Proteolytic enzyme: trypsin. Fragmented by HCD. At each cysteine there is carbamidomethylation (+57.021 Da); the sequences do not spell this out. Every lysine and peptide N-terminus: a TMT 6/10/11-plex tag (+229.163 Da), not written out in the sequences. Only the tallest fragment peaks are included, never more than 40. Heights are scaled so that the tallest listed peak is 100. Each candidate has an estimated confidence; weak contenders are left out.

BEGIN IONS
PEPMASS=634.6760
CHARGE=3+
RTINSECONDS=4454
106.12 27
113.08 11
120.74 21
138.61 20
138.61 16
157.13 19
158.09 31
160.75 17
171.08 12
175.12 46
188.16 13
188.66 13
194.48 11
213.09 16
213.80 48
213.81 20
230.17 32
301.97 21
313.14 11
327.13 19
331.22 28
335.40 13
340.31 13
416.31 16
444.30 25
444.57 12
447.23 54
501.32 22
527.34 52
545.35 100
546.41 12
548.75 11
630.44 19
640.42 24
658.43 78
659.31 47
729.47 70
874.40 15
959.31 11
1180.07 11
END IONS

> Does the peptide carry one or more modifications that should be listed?
No.

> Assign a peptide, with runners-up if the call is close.
- TITIALADGGTPDNTGR, 0.99

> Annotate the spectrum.
y1-NH3: 158.09
y1: 175.12
int(PD): 213.09
cleaved tag: 230.17
int(PDN): 327.13
b1: 331.22
a2: 416.31
b2: 444.30
y4: 447.23
b3-H2O: 527.34
b3: 545.35
a4: 630.44
b4-H2O: 640.42
b4: 658.43
y6: 659.31
b5: 729.47
y9: 874.40

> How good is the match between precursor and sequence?
Calculation gives m/z 634.6758, hence an error of +0.2 ppm.

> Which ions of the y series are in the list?
y1, y4, y6 and y9.